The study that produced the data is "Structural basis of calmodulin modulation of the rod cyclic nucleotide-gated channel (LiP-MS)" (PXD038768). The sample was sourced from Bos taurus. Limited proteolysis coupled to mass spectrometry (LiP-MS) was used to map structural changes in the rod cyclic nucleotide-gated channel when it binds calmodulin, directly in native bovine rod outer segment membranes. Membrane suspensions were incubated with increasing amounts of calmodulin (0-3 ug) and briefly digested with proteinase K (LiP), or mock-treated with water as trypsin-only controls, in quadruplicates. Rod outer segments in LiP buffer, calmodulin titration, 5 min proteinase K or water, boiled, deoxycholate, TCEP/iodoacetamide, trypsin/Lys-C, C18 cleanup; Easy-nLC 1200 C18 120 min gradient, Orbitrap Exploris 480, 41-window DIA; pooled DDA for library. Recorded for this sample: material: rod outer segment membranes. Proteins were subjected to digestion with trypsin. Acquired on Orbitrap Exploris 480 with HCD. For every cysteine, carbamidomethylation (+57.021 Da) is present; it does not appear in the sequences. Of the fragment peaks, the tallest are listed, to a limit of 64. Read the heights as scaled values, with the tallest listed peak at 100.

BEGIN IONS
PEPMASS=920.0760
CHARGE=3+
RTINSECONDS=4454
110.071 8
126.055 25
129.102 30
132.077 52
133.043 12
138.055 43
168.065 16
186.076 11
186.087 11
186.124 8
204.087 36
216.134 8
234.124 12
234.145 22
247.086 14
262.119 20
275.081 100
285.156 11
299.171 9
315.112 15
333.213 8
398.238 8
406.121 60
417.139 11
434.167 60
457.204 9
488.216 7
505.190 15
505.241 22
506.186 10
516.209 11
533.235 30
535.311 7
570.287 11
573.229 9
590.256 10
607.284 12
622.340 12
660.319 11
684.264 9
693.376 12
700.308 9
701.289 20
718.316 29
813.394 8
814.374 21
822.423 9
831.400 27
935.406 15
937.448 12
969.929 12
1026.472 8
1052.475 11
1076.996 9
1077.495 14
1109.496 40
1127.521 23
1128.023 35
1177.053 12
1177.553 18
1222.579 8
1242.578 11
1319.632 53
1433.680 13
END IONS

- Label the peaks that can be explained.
  275.08 b2 | 406.12 b3 | 1319.63 y13 | 1109.50 y11 | 1128.02 y21++ isotope | 129.10 y1-H2O | 1127.52 y21++ | 234.15 y2 | 1177.55 y22++ isotope | 505.19 b4 | 247.09 a2 | 1077.50 y20++ isotope | 1433.68 y14 | 622.34 y6 | 693.38 y7 | 133.04 immonium C(cam) | 969.93 y18++ | 937.45 y9 | 1177.05 y22++ | 1242.58 y23++ | 1052.48 y10 | 660.32 y13++ | 506.19 internal CCGK | 822.42 y8 | 1077.00 y20++ | 1026.47 y19++ | 333.21 y3 | 186.12 internal GK | 216.13 y2-H2O | 1222.58 y12 | 535.31 y5

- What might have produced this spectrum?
  NCMVTTLCCGKNPLGDDEASTTVSK
How sure: very high, 99%

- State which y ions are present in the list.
  y2, y3, y5, y6, y7, y8, y9, y10, y11, y12, y13, y14, y18, y19, y20, y21, y22 and y23.